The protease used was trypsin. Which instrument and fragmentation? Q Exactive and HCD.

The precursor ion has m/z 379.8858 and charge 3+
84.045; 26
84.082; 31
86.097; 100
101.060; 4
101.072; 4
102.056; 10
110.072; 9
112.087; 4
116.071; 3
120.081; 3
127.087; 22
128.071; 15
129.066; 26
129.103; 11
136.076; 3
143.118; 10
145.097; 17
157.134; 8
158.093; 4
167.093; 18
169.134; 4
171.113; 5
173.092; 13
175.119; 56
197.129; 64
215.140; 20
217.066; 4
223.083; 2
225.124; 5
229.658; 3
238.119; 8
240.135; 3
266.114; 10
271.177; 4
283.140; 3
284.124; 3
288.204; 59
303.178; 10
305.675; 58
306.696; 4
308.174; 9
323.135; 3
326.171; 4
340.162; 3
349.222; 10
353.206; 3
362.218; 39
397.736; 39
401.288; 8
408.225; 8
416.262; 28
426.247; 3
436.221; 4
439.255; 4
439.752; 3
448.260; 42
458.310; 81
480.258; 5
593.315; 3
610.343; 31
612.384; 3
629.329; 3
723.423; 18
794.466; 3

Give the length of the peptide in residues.
9 residues long.

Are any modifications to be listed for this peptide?
Yes, carbamidomethylation on H6.

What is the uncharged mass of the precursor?
Subtract 1.00728 from the m/z and multiply the result by 3: 1136.636 Da.

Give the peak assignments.
y_1: 175.119
y_2: 303.178
y_3: 416.262
y_4: 610.343
y_4 2+: 305.675
y_5: 723.423
y_5 2+: 362.218
y_6: 794.466
y_6 2+: 397.736
y_7 2+: 448.260
y_1-NH3: 158.093
y_4-NH3: 593.315
y_7-H2O 2+: 439.255
y_7-NH3 2+: 439.752
b_2-H2O: 225.124
b_3-H2O: 326.171
a_1: 102.056
a_2: 215.140
int(TA-CO): 145.097
int(TA): 173.092
int(IH[Carbamidomethyl]): 308.174
int(TAIH[Carbamidomethyl]): 480.258
imm. E-H2O: 84.045
imm. L/I: 86.097
imm. Q: 101.072
imm. H: 110.072
imm. R-NH3: 112.087

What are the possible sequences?
EITAIH[Carbamidomethyl]LQR
Match confidence: 90%

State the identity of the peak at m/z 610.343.
At m/z 610.343 the ion is y_4, which denotes the last 4 residues (HLQR), charge 1+.